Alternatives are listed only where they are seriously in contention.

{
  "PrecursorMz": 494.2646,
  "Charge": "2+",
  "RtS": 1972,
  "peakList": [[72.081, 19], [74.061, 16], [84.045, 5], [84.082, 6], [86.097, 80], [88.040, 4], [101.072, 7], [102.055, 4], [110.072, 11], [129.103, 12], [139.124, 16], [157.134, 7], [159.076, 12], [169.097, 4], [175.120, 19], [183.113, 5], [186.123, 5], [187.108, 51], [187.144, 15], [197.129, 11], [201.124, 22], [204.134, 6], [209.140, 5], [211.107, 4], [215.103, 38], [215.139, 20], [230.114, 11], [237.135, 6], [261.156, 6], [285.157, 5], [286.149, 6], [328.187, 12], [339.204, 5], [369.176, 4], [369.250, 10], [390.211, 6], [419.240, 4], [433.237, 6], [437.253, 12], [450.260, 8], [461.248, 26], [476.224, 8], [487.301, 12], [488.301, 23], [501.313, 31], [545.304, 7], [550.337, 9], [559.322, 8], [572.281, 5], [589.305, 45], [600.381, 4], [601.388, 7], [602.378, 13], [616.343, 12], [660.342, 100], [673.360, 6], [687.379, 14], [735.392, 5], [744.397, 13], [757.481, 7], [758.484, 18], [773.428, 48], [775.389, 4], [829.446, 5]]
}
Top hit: SAAAAAVEAAR, 90%
Elemental formula: C40H70N14O15 | Calculated monoisotopic mass: 986.5145 Da | Intensity explained: 12% | Bonds covered: 6 of 10 | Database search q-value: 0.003 | Precursor neutral mass: 986.515 Da | Stretches of unproven order: S1-A2, V7-A10
Annotated peaks: {"y1+": 175.120, "immonium V": 72.081, "y7+": 687.379, "b2+": 159.076, "y6+": 616.343, "b3+": 230.114, "y5+": 545.304, "immonium E-H2O": 84.045, "y9+": 829.446, "immonium E": 102.055}

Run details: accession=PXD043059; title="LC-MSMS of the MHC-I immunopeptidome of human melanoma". Taxon: Homo sapiens. Recorded for this sample: extract: MHC class I immunoprecipitated peptides. The spectra come from peptides that were not subjected to protease digestion. Measurements were performed with orbitrap as the instrument.